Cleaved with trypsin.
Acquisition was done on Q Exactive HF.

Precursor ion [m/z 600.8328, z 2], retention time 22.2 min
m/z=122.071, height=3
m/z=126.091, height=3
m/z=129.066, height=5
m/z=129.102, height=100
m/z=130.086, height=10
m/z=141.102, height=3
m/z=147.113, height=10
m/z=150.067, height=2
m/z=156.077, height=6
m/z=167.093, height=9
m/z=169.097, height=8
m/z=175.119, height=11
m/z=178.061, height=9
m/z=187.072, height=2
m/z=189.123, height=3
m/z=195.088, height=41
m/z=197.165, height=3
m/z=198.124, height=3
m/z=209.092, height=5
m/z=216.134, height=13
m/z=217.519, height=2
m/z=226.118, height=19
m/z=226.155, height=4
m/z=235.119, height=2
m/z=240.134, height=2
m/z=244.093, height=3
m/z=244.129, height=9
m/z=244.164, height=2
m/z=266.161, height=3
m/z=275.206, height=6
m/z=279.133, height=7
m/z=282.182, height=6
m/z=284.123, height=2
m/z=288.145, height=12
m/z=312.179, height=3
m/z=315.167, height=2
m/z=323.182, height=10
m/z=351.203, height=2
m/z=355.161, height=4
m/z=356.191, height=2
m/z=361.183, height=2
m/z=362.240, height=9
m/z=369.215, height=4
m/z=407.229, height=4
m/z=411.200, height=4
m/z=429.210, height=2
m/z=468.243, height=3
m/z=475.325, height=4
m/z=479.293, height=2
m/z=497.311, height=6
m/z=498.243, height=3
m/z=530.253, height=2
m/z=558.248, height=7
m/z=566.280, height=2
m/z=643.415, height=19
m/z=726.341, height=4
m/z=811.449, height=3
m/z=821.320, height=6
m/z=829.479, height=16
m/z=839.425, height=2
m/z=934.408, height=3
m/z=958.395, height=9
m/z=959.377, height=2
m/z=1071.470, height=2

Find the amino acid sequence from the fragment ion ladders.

The neutral mass calculated from the precursor m/z 600.8328 and charge 2+ is 1199.651 Da.

Starting from water plus a proton (19.018), the y series reads from the C-terminus:
y1 147.113: +128.095 = K
y2 275.206: +128.093 = K
y3 362.240: +87.034 = S
y4 475.325: +113.085 = L/I
y6 643.415: +168.090 = a gap consistent with A + P
y? 829.479: +186.064 = a gap consistent with W, or A + D, or E + G
End of the y ladder to MH+: 371.18 = an unassigned stretch

b ladder, starting at 1.007 for a proton, read from the N-terminus:
b? 129.066: +128.059 = a gap consistent with Q, or A + G
b? 244.093: +115.027 = D
b? 429.210: +185.117 = a gap consistent with G + K
b? 558.248: +129.038 = E
b? 726.341: +168.093 = a gap consistent with A + P
b? 839.425: +113.084 = L/I
Going from the last b ion to the whole peptide (MH+ minus water): 343.22 = an unassigned stretch

From b 244.093, y 829.479 and the neutral mass: 128.09 = K
From b 429.210, y 829.479 and the neutral mass: 57.02 = G

Result: [128.059 Da]DKGE[168.093 Da]LSKK, incomplete where a mass is shown. Leu and Ile weigh the same, so both are written L.

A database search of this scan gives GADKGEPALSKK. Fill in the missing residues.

- GA: calculated 128.059, observed 128.059
- PA: calculated 168.090, observed 168.093
Whole peptide: calculated 1199.651 Da, measured 1199.651.

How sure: 99%
Peak identities:
- 129.066: b2
- 129.102: y1-H2O
- 130.086: y1-NH3
- 147.113: y1
- 244.093: b3
- 275.206: y2
- 282.182: internal PAL
- 284.123: internal GEP
- 315.167: internal ADK
- 355.161: b4-NH3
- 362.240: y3
- 369.215: internal PALS
- 411.200: b5-H2O
- 429.210: b5
- 475.325: y4
- 479.293: y9 2+
- 497.311: internal PALSK
- 558.248: b6
- 643.415: y6
- 726.341: b8
- 829.479: y8
- 839.425: b9